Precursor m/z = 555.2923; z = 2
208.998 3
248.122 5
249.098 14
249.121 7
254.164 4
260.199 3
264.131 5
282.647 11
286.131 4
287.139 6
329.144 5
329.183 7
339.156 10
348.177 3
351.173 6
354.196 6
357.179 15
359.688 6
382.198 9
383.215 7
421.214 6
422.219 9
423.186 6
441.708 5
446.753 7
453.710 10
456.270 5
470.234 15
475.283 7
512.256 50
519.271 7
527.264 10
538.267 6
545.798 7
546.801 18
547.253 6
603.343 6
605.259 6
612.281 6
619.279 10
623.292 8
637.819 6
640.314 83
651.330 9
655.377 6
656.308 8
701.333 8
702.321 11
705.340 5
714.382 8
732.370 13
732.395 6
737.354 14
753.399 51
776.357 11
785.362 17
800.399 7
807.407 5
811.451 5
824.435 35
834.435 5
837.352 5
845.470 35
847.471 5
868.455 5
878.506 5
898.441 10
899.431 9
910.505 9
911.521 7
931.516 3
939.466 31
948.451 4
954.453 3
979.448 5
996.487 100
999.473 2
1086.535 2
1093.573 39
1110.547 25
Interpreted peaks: int QEA at 329.144, a4 at 329.183, b4 at 357.179, y3 at 383.215, y8++ at 470.234, y4 at 512.256, y5-NH3 at 623.292, y5 at 640.314, y6 at 753.399, y7-NH3 at 807.407, y7 at 824.435, y8 at 939.466, y9-NH3 at 979.448, y9 at 996.487
Plausible peptides:
* IGN(deam)ALQEAHR, fairly confident
Precursor error: +6.8 ppm; Explained intensity: 43%; Cleavages seen: 7 of 9; Precursor neutral mass: 1108.570 Da

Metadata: The material is from Mus musculus. Recorded for this sample: material: sperm from caudal epididymis; time: 8 weeks old; multiplexed genotypes: Tmem232 knockout and wild type. Peptides were generated by digestion with trypsin. Spectra were acquired on timsTOF Pro. Fragments with a clear isotope pattern were recalculated as singly charged ions.